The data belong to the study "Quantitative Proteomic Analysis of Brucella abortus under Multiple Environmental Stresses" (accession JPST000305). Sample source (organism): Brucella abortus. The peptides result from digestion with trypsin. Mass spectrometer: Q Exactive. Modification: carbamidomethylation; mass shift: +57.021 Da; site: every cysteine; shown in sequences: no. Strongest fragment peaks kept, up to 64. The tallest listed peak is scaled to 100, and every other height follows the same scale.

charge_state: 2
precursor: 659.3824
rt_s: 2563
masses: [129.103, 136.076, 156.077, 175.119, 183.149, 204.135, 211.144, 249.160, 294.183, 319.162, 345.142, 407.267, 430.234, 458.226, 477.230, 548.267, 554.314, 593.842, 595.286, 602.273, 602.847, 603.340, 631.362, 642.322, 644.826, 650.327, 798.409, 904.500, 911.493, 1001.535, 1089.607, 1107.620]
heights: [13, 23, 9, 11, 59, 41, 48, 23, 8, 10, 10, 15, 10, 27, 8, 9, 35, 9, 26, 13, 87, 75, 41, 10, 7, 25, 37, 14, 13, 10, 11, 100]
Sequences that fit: {"LPPVIHIAGTN(deam)GK": "99%"}
Mods: deamidation on N11; Elemental formula: C60H100N16O17; Precursor mass error: +3.8 ppm; Cleavages seen: 8 of 12; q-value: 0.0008; Source protein: tetrahydrofolate synthase (folC, Q57AF4)
Interpreted peaks:
129.10 → y1-H2O
183.15 → a2
204.14 → y2
211.14 → b2
294.18 → PPV internal
319.16 → y3
345.14 → AGTN(deam) internal
407.27 → b4
477.23 → y5
548.27 → y6
554.31 → y11++
593.84 → y12-H2O++
602.85 → y12++
798.41 → y8
911.49 → y9
1089.61 → y11-H2O
1107.62 → y11